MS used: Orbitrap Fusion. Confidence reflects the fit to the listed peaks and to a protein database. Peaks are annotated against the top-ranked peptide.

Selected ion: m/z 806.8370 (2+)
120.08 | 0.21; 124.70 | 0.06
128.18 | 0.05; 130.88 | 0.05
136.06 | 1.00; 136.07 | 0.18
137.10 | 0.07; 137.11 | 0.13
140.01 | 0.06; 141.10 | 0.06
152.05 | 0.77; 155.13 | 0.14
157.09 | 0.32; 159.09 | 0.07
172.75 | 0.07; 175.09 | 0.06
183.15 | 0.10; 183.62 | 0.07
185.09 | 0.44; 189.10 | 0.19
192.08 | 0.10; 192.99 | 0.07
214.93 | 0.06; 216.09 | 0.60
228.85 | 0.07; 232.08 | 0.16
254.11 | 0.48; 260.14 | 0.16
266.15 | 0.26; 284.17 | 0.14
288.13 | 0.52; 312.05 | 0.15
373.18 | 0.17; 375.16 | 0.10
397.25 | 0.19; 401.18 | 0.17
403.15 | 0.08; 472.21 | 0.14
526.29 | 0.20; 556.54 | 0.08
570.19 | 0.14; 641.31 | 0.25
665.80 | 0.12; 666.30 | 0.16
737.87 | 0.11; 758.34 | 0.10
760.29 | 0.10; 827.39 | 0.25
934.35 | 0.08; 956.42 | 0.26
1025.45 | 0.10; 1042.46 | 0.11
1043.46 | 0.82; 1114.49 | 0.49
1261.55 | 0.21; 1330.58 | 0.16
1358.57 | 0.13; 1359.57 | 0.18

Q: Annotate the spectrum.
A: {"155.13": "y1 +K(+8)", "284.17": "y2 +E", "397.25": "y3 +I", "526.29": "y4 +E", "641.31": "y5 +D", "827.39": "y6 +W", "956.42": "y7 +E", "1043.46": "y8 +S", "1114.49": "y9 +A", "1261.55": "y10 +F", "185.09": "b2 +SP", "570.19": "b5 +S(ph)FA", "137.11": "y1-H2O", "266.15": "y2-H2O", "1025.45": "y8-H2O", "1330.58": "y11-H3PO4", "665.80": "y11-H3PO4++", "254.11": "b3-H3PO4", "401.18": "b4-H3PO4", "472.21": "b5-H3PO4", "157.09": "a2", "403.15": "int SEW", "120.08": "F immonium", "159.09": "W immonium", "666.30": "y11-H3PO4++ 13C"}

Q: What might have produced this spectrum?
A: {"SPS(ph)FASEWDEIEK(+8)": "secure, 98%"}

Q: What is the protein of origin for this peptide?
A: Ankyrin repeat and SAM domain-containing protein 1A (ANKS1A, Q92625), residues 661 to 673.

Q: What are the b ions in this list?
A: b2 and b5.